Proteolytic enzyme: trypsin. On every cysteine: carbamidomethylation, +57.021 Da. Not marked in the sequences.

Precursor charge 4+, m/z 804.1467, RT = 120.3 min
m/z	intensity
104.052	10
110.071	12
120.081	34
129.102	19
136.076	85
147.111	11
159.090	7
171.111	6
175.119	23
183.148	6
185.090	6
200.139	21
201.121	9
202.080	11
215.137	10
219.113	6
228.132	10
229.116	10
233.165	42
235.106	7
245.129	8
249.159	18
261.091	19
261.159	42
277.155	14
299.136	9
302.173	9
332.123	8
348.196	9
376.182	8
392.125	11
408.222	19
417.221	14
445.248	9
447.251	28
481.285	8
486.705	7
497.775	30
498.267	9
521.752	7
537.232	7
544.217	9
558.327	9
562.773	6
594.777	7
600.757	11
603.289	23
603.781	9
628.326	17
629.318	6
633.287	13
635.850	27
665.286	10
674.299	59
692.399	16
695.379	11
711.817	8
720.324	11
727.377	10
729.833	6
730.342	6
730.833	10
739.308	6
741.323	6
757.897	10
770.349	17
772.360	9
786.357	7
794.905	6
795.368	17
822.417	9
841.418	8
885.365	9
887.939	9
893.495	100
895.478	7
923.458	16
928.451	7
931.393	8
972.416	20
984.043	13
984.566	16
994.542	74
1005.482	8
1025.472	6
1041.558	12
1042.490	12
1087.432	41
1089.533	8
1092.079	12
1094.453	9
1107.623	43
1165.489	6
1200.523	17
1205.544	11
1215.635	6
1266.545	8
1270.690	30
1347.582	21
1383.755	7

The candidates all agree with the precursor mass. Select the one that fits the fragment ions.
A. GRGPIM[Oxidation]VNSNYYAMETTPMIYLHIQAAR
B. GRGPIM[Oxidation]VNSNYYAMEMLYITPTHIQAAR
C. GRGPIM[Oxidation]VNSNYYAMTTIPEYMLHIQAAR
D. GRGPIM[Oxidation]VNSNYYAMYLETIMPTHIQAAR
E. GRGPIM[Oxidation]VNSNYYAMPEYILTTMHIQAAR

The peptide is GRGPIM[Oxidation]VNSNYYAMEMLYITPTHIQAAR (B). Count the b and y ions that match: 14 for A, 23 for B, 13 for C, 15 for D and 13 for E.

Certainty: confident
Marked peaks: 104.05 is Imm-M, 110.07 is Imm-H, 136.08 is Imm-Y, 175.12 is y1, 202.08 is internal-NS, 215.14 is internal-IT, 235.11 is internal-YA, 245.13 is internal-ML, 249.16 is internal-LY-CO, 261.09 is internal-ME, 277.16 is internal-LY, 332.12 is internal-AME, 348.20 is y6^2, 392.13 is internal-MEM, 445.25 is y4, 447.25 is y8^2, 481.29 is b5, 497.78 is y9^2, 521.75 is b10^2, 537.23 is internal-EMLY, 558.33 is y5, 594.78 is b11-NH3^2, 603.29 is b11^2, 628.33 is b6, 635.85 is y11^2, 692.40 is y12^2, 695.38 is y6, 711.82 is b13-NH3^2, 720.32 is b13^2, 727.38 is b7, 757.90 is y13^2, 822.42 is y14^2, 841.42 is b8, 887.94 is y15^2, 893.50 is y8, 923.46 is y16^2, 928.45 is b9, 994.54 is y9, 1025.47 is b10-NH3, 1042.49 is b10, 1107.62 is y10, 1205.54 is b11, 1270.69 is y11, 1383.76 is y12